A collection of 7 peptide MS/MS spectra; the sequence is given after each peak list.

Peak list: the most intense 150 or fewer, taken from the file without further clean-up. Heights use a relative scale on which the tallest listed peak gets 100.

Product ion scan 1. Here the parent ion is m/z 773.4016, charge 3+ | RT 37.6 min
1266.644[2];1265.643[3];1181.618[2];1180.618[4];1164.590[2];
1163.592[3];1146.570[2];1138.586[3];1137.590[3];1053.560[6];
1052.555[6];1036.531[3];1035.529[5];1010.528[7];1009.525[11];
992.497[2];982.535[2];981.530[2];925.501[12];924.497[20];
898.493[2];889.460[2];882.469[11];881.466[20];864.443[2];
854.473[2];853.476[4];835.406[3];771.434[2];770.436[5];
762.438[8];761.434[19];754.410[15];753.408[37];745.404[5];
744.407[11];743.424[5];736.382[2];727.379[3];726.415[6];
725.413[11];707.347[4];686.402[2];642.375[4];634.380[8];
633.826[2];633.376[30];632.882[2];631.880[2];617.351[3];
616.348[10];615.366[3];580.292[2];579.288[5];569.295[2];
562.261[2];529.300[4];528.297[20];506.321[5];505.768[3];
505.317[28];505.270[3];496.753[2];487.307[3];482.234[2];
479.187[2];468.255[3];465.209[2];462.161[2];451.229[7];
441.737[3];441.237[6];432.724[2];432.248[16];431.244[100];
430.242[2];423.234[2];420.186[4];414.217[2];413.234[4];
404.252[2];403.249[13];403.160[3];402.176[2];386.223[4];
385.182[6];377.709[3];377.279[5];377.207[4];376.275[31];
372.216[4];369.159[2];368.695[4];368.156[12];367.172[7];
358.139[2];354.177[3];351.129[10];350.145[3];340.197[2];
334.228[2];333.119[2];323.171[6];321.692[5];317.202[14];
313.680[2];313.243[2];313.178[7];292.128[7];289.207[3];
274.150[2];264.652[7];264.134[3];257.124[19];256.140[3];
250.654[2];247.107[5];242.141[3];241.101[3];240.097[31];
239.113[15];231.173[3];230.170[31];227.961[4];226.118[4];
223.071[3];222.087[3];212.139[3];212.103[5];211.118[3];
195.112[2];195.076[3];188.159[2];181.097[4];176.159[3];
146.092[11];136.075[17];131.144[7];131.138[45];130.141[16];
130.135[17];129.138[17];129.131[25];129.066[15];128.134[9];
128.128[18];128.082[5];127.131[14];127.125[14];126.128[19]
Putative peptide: (+229.16)-SNPPQQQQQQYQQEK(+229.16) selected as M+1 (high)
Calculated mass: 2316.1864 Da
Bond coverage: 13 of 14
What each peak is: 126.128 tag reporter, 127.125 tag reporter, 127.131 tag reporter, 128.128 tag reporter, 128.134 tag reporter, 129.131 tag reporter, 129.138 tag reporter, 130.135 tag reporter, 130.141 tag reporter, 131.138 tag reporter, 131.144 tag reporter, 136.075 immonium Y, 195.112 internal PP, 212.103 internal NP, 226.118 internal PQ, 230.170 whole tag, 231.173 whole tag iso1, 257.124 internal QQ, 264.134 internal QY-CO, 289.207 a1, 292.128 internal QY, 317.202 b1, 323.171 internal PPQ, 354.177 internal PQQ, 372.216 y4-H2O(2+), 376.275 y1, 377.279 y1 iso1, 385.182 internal QQQ, 403.249 a2, 404.252 a2 iso1, 413.234 b2-H2O, 414.217 b2-NH3, 420.186 internal QQY, 431.244 b2, 432.248 b2 iso1, 451.229 internal PPQQ, 482.234 internal PQQQ, 487.307 y2-H2O, 505.317 y2, 506.321 y2 iso1, 528.297 b3, 529.300 b3 iso1, 579.288 internal PPQQQ, 580.292 internal PPQQQ iso1, 615.366 y3-H2O, 616.348 y3-NH3, 617.351 y3-NH3 iso1, 633.376 y3, 634.380 y3 iso1, 707.347 internal PPQQQQ, 725.413 a5, 726.415 a5 iso1, 736.382 b5-NH3, 743.424 y4-H2O, 744.407 y4-NH3, 745.404 y4-NH3 iso1, 753.408 b5, 754.410 b5 iso1, 761.434 y4, 762.438 y4 iso1, 853.476 a6, 854.473 a6 iso1, 864.443 b6-NH3, 881.466 b6, 882.469 b6 iso1, 924.497 y5, 925.501 y5 iso1, 981.530 a7, 982.535 a7 iso1, 992.497 b7-NH3, 1009.525 b7, 1010.528 b7 iso1, 1035.529 y6-NH3, 1036.531 y6-NH3 iso1, 1052.555 y6, 1053.560 y6 iso1, 1137.590 b8, 1138.586 b8 iso1, 1163.592 y7-NH3, 1164.590 y7-NH3 iso1, 1180.618 y7, 1181.618 y7 iso1, 1265.643 b9, 1266.644 b9 iso1

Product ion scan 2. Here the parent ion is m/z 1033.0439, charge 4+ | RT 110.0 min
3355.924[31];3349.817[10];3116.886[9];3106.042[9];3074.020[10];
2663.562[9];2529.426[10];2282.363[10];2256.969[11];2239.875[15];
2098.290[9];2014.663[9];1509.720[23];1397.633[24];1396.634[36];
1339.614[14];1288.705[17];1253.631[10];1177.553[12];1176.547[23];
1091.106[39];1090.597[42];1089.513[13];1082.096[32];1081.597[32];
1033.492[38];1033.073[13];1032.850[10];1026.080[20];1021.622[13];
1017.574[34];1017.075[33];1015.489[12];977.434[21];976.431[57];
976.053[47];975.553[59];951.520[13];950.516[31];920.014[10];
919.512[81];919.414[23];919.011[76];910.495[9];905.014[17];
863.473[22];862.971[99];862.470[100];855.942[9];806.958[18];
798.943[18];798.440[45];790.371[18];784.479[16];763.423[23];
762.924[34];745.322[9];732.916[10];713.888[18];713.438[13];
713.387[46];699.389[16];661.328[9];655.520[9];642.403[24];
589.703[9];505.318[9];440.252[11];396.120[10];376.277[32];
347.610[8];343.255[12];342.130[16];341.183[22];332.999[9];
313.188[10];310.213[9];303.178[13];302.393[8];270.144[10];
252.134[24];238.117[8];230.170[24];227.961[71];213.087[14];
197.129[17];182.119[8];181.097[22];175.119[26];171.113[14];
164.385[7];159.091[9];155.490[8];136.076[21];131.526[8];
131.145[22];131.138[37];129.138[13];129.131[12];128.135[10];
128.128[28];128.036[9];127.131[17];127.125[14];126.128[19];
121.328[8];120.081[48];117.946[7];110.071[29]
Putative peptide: (+229.16)-LLADAAQTAGFHVAQIITEPTAAVLGYSIGEEQTEQR selected as M+1 (high)
Calculated mass: 4127.1378 Da
Bond coverage: 24 of 36
What each peak is: 110.071 immonium H, 120.081 immonium F, 126.128 tag reporter, 127.125 tag reporter, 127.131 tag reporter, 128.128 tag reporter, 128.135 tag reporter, 129.131 tag reporter, 129.138 tag reporter, 131.138 tag reporter, 131.145 tag reporter, 136.076 immonium Y, 171.113 internal VA, 175.119 y1, 230.170 whole tag, 252.134 internal PTA-H2O, 270.144 internal PTA, 303.178 y2, 313.188 internal AQI, 341.183 internal PTAA, 343.255 b1, 440.252 internal PTAAV, 642.403 b4, 661.328 y5, 713.387 b12(2+), 713.438 b5, 713.888 b12(2+) iso1, 762.924 b13(2+), 763.423 b13(2+) iso1, 784.479 b6, 790.371 y6, 798.440 b14(2+), 798.943 b14(2+) iso1, 862.470 b15(2+), 862.971 b15(2+) iso1, 863.473 b15(2+) iso2, 910.495 b16-NH3(2+), 919.011 b16(2+), 919.414 y7, 919.512 b16(2+) iso1, 920.014 b16(2+) iso2, 975.553 b17(2+), 976.053 b17(2+) iso1, 976.431 y8, 977.434 y8 iso1, 1017.075 b18-H2O(2+), 1017.574 b18-H2O(2+) iso1, 1026.080 b18(2+), 1081.597 b19-H2O(2+), 1082.096 b19-H2O(2+) iso1, 1089.513 y9, 1090.597 b19(2+), 1091.106 b19(2+) iso1, 1176.547 y10, 1177.553 y10 iso1, 1288.705 b11, 1339.614 y11, 1396.634 y12, 1397.633 y12 iso1, 1509.720 y13

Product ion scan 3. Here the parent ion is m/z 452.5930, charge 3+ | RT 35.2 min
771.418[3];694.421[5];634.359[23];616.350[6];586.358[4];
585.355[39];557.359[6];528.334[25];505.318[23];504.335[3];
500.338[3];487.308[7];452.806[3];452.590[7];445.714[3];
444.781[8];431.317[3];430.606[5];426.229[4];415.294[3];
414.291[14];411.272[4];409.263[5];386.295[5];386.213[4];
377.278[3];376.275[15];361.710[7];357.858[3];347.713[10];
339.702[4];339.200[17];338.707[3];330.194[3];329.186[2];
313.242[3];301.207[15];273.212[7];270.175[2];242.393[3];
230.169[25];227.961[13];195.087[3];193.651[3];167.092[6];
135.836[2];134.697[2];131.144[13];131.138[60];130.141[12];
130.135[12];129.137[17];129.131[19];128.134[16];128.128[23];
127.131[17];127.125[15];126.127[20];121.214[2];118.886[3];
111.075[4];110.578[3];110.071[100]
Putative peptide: (+229.16)-AINGHEQ(+0.98)K(+229.16) (high)
Calculated mass: 1354.7611 Da
Bond coverage: 7 of 7
What each peak is: 110.071 immonium H, 111.075 immonium H iso1, 126.127 tag reporter, 127.125 tag reporter, 127.131 tag reporter, 128.128 tag reporter, 128.134 tag reporter, 129.131 tag reporter, 129.137 tag reporter, 130.135 tag reporter, 130.141 tag reporter, 131.138 tag reporter, 131.144 tag reporter, 167.092 internal GH-CO, 195.087 internal GH, 230.169 whole tag, 273.212 a1, 301.207 b1, 361.710 b5(2+), 376.275 y1, 377.278 y1 iso1, 386.213 y4(2+), 386.295 a2, 414.291 b2, 415.294 b2 iso1, 426.229 b6(2+), 487.308 y2-H2O, 500.338 a3, 505.318 y2, 528.334 b3, 557.359 a4, 585.355 b4, 586.358 b4 iso1, 616.350 y3-H2O, 634.359 y3, 771.418 y4

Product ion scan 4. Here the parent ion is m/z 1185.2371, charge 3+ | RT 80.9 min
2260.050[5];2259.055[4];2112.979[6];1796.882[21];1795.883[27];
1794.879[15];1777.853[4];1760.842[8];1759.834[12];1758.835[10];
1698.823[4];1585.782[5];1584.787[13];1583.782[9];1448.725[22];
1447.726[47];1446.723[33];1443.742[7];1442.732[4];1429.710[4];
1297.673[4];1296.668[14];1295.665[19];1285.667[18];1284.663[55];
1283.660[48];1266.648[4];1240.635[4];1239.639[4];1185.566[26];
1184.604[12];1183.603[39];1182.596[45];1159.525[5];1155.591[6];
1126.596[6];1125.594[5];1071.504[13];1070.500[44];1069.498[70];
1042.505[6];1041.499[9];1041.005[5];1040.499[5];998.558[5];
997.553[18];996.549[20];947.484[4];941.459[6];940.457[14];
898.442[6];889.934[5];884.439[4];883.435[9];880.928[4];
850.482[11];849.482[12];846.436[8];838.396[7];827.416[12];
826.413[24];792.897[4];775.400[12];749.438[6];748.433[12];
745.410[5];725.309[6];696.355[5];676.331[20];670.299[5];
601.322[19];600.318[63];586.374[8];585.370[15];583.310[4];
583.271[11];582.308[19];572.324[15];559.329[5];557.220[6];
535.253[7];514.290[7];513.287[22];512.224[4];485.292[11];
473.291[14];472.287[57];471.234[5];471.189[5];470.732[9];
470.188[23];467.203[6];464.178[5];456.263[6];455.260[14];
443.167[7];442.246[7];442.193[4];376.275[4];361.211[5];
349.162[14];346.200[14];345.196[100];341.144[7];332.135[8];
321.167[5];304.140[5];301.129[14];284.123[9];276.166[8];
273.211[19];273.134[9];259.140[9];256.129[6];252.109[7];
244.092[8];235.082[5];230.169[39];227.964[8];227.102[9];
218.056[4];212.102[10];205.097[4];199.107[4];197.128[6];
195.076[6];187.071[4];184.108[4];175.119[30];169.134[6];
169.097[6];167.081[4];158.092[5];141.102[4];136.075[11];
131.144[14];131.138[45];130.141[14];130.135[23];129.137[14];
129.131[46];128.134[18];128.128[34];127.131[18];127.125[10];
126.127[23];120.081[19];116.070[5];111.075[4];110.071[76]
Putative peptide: (+229.16)-DPASPEGGEIIFGGSDPN(+0.98)HYTGEFTYLPVTR (fairly high)
Calculated mass: 3552.6888 Da
Bond coverage: 23 of 30
What each peak is: 110.071 immonium H, 111.075 immonium H iso1, 120.081 immonium F, 126.127 tag reporter, 127.125 tag reporter, 127.131 tag reporter, 128.128 tag reporter, 128.134 tag reporter, 129.131 tag reporter, 129.137 tag reporter, 130.135 tag reporter, 130.141 tag reporter, 131.138 tag reporter, 131.144 tag reporter, 136.075 immonium Y, 141.102 internal PA-CO, 158.092 y1-NH3, 169.097 internal PA, 169.134 internal PV-CO, 175.119 y1, 187.071 internal EG, 197.128 internal PV, 199.107 internal PE-CO, 205.097 internal FG, 227.102 internal PE, 230.169 whole tag, 244.092 internal EGG, 256.129 internal PAS, 259.140 y2-NH3, 273.134 internal HY-CO, 276.166 y2, 284.123 internal PEG, 301.129 internal HY, 341.144 internal PEGG, 345.196 b1, 346.200 b1 iso1, 442.246 b2, 455.260 y4-NH3, 456.263 y4-NH3 iso1, 470.188 internal PEGGE, 471.189 internal PEGGE iso1, 472.287 y4, 473.291 y4 iso1, 485.292 a3, 513.287 b3, 514.290 b3 iso1, 572.324 a4, 582.308 b4-H2O, 583.271 internal PEGGEI, 583.310 b4-H2O iso1, 585.370 y5, 586.374 y5 iso1, 600.318 b4, 601.322 b4 iso1, 748.433 y6, 749.438 y6 iso1, 826.413 b6, 827.416 b6 iso1, 849.482 y7, 850.482 y7 iso1, 883.435 b7, 884.439 b7 iso1, 898.442 y15(2+), 940.457 b8, 941.459 b8 iso1, 996.549 y8, 997.553 y8 iso1, 998.558 y8 iso2, 1041.499 a9, 1042.505 a9 iso1, 1069.498 b9, 1070.500 y30(3+), 1125.594 y9, 1126.596 y9 iso1, 1283.660 y11, 1284.663 y11 iso1, 1285.667 y11 iso2, 1295.665 b11, 1296.668 b11 iso1, 1297.673 b11 iso2, 1442.732 b12, 1443.742 b12 iso1, 1446.723 y12, 1447.726 y12 iso1, 1448.725 y12 iso2, 1583.782 y13, 1584.787 y13 iso1, 1585.782 y13 iso2, 1698.823 y14, 1758.835 b16, 1759.834 b16 iso1, 1760.842 b16 iso2, 1777.853 y15-H2O

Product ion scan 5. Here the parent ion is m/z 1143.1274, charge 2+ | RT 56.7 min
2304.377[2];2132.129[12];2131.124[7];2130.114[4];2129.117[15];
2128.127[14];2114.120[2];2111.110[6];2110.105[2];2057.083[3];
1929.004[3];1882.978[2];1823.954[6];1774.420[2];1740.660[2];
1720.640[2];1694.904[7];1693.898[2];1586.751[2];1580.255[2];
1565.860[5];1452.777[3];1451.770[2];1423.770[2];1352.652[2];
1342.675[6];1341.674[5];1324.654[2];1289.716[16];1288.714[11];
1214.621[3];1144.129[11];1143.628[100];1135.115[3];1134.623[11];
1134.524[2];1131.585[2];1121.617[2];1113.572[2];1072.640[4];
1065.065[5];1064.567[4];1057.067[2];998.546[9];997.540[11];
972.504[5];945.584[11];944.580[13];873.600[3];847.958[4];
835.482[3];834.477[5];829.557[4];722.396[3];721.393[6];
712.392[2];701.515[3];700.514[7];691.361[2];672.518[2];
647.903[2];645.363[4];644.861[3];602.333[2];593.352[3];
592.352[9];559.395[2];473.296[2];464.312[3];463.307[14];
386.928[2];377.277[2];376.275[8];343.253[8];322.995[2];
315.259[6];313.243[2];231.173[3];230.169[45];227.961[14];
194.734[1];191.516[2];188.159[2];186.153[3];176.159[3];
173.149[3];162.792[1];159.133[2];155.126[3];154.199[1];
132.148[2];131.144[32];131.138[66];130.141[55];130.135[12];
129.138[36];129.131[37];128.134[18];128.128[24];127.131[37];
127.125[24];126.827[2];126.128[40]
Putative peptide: (+229.16)-IK(+229.16)EDQTDYLEESK(+229.16) (high)
Calculated mass: 2284.2407 Da
Bond coverage: 11 of 12
What each peak is: 126.128 tag reporter, 127.125 tag reporter, 127.131 tag reporter, 128.128 tag reporter, 128.134 tag reporter, 129.131 tag reporter, 129.138 tag reporter, 130.135 tag reporter, 130.141 tag reporter, 131.138 tag reporter, 131.144 tag reporter, 132.148 tag reporter iso1, 230.169 whole tag, 231.173 whole tag iso1, 315.259 a1, 343.253 b1, 376.275 y1, 377.277 y1 iso1, 463.307 y2, 464.312 y2 iso1, 592.352 y3, 593.352 y3 iso1, 602.333 internal K(+229.16)ED, 644.861 b7(2+), 645.363 b7(2+) iso1, 672.518 a2, 700.514 b2, 701.515 b2 iso1, 721.393 y4, 722.396 y4 iso1, 829.557 b3, 834.477 y5, 835.482 y5 iso1, 944.580 b4, 945.584 b4 iso1, 997.540 y6, 998.546 y6 iso1, 1072.640 b5, 1134.623 precursor-NH3(2+), 1135.115 precursor-NH3(2+) iso1, 1288.714 b7, 1289.716 b7 iso1, 1324.654 y9-NH3, 1341.674 y9, 1342.675 y9 iso1, 1451.770 b8, 1452.777 b8 iso1, 1693.898 b10

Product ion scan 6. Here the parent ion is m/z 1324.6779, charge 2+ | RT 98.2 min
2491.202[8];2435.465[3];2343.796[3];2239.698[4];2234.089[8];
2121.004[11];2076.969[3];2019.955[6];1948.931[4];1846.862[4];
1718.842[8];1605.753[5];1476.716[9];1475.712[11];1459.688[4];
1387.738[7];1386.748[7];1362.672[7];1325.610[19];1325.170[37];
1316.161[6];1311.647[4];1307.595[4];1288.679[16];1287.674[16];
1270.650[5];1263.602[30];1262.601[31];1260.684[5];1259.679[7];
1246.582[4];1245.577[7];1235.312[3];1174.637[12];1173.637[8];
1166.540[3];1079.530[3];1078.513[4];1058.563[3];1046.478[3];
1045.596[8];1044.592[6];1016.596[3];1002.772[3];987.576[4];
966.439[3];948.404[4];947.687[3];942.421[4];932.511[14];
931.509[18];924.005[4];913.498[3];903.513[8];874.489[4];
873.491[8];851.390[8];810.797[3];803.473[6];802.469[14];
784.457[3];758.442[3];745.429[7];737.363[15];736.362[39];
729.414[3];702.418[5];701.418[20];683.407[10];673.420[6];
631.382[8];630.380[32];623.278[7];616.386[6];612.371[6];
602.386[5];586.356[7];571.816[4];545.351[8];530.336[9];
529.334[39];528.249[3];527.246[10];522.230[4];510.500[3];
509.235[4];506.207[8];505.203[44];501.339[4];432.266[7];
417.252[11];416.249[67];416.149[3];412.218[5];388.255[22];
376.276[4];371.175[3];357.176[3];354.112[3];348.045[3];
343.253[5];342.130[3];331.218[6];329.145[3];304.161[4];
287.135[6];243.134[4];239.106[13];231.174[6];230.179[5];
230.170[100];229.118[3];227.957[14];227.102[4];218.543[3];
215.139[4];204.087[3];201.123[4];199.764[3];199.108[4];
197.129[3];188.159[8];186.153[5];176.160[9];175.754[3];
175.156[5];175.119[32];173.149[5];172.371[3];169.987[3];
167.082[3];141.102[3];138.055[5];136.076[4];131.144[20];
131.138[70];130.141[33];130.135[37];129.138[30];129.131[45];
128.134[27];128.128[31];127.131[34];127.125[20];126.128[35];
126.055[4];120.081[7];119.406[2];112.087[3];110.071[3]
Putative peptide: (+229.16)-WLTATELENVPSLNDITW(+31.99)ER (fairly high)
Calculated mass: 2647.3333 Da
Bond coverage: 17 of 19
What each peak is: 112.087 immonium R-NH3, 126.128 tag reporter, 127.125 tag reporter, 127.131 tag reporter, 128.128 tag reporter, 128.134 tag reporter, 129.131 tag reporter, 129.138 tag reporter, 130.135 tag reporter, 130.141 tag reporter, 131.138 tag reporter, 131.144 tag reporter, 175.119 y1, 197.129 internal VP, 201.123 internal SL, 215.139 internal LT, 229.118 internal DI, 230.170 whole tag, 231.174 whole tag iso1, 243.134 internal EL, 287.135 y2-NH3, 304.161 y2, 357.176 internal LEN, 388.255 a1, 412.218 internal PSLN, 416.249 b1, 417.252 b1 iso1, 501.339 a2, 505.203 y3-NH3, 506.207 y3-NH3 iso1, 522.230 y3, 527.246 internal PSLND, 528.249 internal PSLND iso1, 529.334 b2, 530.336 b2 iso1, 602.386 a3, 612.371 b3-H2O, 623.278 y4, 630.380 b3, 631.382 b3 iso1, 673.420 a4, 683.407 b4-H2O, 701.418 b4, 702.418 b4 iso1, 736.362 y5, 737.363 y5 iso1, 784.457 b5-H2O, 802.469 b5, 803.473 b5 iso1, 851.390 y6, 903.513 a6, 913.498 b6-H2O, 931.509 b6, 932.511 b6 iso1, 948.404 y7-NH3, 1016.596 a7, 1044.592 b7, 1078.513 y8, 1173.637 b8, 1245.577 y10-NH3, 1246.582 y10-NH3 iso1, 1259.679 a9, 1260.684 a9 iso1, 1262.601 y10, 1263.602 y10 iso1, 1270.650 b9-NH3, 1287.674 b9, 1288.679 b9 iso1, 1316.161 precursor-NH3(2+), 1386.748 b10, 1475.712 y12, 1476.716 y12 iso1

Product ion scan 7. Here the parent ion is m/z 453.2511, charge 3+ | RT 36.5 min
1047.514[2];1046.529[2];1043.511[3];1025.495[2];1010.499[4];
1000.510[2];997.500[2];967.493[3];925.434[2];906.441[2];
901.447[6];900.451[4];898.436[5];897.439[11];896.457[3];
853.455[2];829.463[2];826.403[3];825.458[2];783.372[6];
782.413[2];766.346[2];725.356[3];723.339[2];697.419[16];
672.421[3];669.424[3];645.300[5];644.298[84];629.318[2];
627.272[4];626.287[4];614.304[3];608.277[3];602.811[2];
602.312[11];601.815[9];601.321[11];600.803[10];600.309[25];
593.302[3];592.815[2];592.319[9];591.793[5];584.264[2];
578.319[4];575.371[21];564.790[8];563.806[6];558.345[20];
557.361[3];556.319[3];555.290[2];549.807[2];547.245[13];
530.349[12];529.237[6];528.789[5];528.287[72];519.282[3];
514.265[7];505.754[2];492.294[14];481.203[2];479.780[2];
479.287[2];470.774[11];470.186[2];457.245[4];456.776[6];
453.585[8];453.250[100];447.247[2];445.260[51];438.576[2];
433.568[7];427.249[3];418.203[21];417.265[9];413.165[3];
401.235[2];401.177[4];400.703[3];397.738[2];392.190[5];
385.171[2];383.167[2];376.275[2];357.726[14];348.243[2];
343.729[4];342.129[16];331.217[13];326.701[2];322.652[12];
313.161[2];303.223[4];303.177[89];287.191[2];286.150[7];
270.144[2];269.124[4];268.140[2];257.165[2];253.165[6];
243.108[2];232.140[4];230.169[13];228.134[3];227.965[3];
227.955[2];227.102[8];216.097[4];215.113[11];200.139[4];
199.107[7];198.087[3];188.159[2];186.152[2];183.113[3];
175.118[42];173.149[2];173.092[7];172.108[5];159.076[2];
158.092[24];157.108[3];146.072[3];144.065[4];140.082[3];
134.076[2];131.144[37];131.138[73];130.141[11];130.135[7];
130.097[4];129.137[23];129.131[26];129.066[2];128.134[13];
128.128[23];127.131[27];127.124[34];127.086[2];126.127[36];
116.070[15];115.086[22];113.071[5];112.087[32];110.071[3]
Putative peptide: (+229.16)-TNLRPEDAGR (high)
Calculated mass: 1356.7313 Da
Bond coverage: 9 of 9
What each peak is: 112.087 immonium R-NH3, 126.127 tag reporter, 127.124 tag reporter, 127.131 tag reporter, 128.128 tag reporter, 128.134 tag reporter, 129.066 internal AG, 129.131 tag reporter, 129.137 tag reporter, 130.135 tag reporter, 130.141 tag reporter, 131.138 tag reporter, 131.144 tag reporter, 157.108 y1-H2O, 158.092 y1-NH3, 175.118 y1, 199.107 internal PE-CO, 200.139 internal NL-CO, 215.113 y2-NH3, 227.102 internal PE, 228.134 internal NL, 230.169 whole tag, 232.140 y2, 286.150 y3-NH3, 303.177 y3, 303.223 a1, 322.652 y6(2+), 331.217 b1, 342.129 internal PED, 357.726 b4(2+), 392.190 y7-NH3(2+), 397.738 b5-NH3(2+), 400.703 y7(2+), 401.177 y4-NH3, 413.165 internal PEDA, 417.265 a2, 418.203 y4, 427.249 b2-H2O, 445.260 b2, 447.247 precursor-H2O(3+), 453.250 precursor(3+), 453.585 precursor(3+) iso1, 457.245 y8(2+), 470.186 internal PEDAG, 470.774 b6(2+), 505.754 y9-NH3(2+), 514.265 y9(2+), 519.282 b7-H2O(2+), 528.287 b7(2+), 528.789 b7(2+) iso1, 529.237 y5-H2O, 530.349 a3, 547.245 y5, 555.290 b8-NH3(2+), 558.345 b3, 563.806 b8(2+), 592.319 b9(2+), 626.287 y6-H2O, 627.272 y6-NH3, 644.298 y6, 645.300 y6 iso1, 697.419 b4-NH3, 783.372 y7-NH3, 896.457 y8-NH3, 1010.499 y9-NH3

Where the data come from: organism=Drosophila melanogaster. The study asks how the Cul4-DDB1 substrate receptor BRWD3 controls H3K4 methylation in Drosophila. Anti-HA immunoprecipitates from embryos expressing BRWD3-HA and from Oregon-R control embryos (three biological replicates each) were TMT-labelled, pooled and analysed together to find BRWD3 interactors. Conditions of this sample: material: embryos; time: 18-24 h after egg laying; extract: anti-HA immunoprecipitation; mixed conditions: BRWD3-HA IP and Oregon-R control IP, 3 replicates each. The digestion used trypsin. Recorded with HCD fragmentation (instrument: Orbitrap Fusion).